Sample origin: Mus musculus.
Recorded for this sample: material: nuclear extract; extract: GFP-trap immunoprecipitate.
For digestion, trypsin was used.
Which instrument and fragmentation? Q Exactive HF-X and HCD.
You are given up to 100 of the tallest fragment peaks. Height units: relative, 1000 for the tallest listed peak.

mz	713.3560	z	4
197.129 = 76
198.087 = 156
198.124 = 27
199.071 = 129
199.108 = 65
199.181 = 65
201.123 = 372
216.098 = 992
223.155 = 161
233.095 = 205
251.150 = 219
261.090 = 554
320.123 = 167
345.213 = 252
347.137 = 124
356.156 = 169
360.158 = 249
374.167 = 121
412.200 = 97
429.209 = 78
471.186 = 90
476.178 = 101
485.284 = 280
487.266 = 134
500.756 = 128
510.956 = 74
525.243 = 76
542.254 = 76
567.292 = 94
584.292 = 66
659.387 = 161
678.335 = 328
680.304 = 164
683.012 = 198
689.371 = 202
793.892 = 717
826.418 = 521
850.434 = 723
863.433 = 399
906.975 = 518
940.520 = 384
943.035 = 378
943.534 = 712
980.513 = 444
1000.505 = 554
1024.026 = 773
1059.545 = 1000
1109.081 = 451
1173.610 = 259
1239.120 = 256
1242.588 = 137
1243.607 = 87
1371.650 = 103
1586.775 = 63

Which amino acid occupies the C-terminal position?
Lysine (K).

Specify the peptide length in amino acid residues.
It contains 26 residues.

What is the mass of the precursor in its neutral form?
2849.395 Da = 4 × (m/z − 1.00728).

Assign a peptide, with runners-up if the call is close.
SASQMEVASFLLSKENQPEDRGTPTK
Probability correct: 99%
Close rivals: none

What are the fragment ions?
198.087 (SQ-H2O internal), 199.108 (TP internal), 201.123 (LS internal), 216.098 (SQ internal), 233.095 (ME-CO internal), 261.090 (ME internal), 345.213 (y3), 347.137 (SQM internal), 356.156 (b4-H2O), 360.158 (MEV internal), 374.167 (b4), 476.178 (SQME internal), 500.756 (y9²⁺), 567.292 (y15³⁺), 659.387 (y6), 793.892 (y14²⁺), 826.418 (y22³⁺), 850.434 (y15²⁺), 906.975 (y16²⁺), 980.513 (y17²⁺), 1000.505 (y9), 1024.026 (y18²⁺), 1059.545 (y19²⁺), 1109.081 (y20²⁺), 1173.610 (y21²⁺), 1239.120 (y22²⁺), 1371.650 (y12), 1586.775 (y14)

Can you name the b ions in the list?
b4.

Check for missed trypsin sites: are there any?
Uncut after K14 and R21; total 2.

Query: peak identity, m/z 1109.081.
You are looking at y20²⁺ at m/z 1109.081, which corresponds to the last 20 residues (VASFLLSKENQPEDRGTPTK), charge 2+.